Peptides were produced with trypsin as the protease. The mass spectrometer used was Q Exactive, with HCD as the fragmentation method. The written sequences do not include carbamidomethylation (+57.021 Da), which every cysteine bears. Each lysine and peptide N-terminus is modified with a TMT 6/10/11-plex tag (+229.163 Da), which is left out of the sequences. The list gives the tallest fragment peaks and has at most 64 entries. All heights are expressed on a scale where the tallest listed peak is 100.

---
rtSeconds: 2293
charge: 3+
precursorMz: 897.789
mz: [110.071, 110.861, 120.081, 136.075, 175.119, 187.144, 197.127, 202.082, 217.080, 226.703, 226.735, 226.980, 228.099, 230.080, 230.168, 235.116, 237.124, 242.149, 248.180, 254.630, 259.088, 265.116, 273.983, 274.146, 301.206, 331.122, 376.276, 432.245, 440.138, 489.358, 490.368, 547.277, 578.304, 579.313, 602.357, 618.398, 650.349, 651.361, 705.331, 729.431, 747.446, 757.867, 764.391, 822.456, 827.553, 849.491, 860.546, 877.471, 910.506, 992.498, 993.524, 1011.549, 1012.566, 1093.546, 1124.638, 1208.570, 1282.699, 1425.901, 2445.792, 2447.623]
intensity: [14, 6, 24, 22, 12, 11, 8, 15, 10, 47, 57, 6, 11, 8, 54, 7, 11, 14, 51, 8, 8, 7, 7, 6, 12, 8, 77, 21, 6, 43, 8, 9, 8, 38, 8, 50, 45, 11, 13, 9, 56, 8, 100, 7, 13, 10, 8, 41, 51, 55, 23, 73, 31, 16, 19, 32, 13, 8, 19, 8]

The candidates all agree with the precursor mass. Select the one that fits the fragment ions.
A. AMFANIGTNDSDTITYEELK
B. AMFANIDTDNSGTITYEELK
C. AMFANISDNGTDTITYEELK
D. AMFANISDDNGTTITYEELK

B
The b and y ions that match come to 13 for A, 17 for B, 13 for C and 13 for D.

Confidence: 0.99
Assigned peaks: 120.081 is imm. F | 136.075 is imm. Y | 202.082 is NS internal | 217.080 is DT internal | 230.080 is DN internal | 230.168 is intact tag | 237.124 is TY-28 internal | 259.088 is EE internal | 265.116 is TY internal | 301.206 is b1 | 331.122 is TDN internal | 376.276 is y1 | 432.245 is b2 | 489.358 is y2 | 490.368 is y2 M+1 | 579.313 is b3 | 618.398 is y3 | 650.349 is b4 | 651.361 is b4 M+1 | 729.431 is y4-18 | 747.446 is y4 | 764.391 is b5 | 849.491 is a6 | 877.471 is b6 | 910.506 is y5 | 992.498 is b7 | 993.524 is y6-18 | 1011.549 is y6 | 1012.566 is y6 M+1 | 1093.546 is b8 | 1124.638 is y7 | 1208.570 is b9 | 1282.699 is y9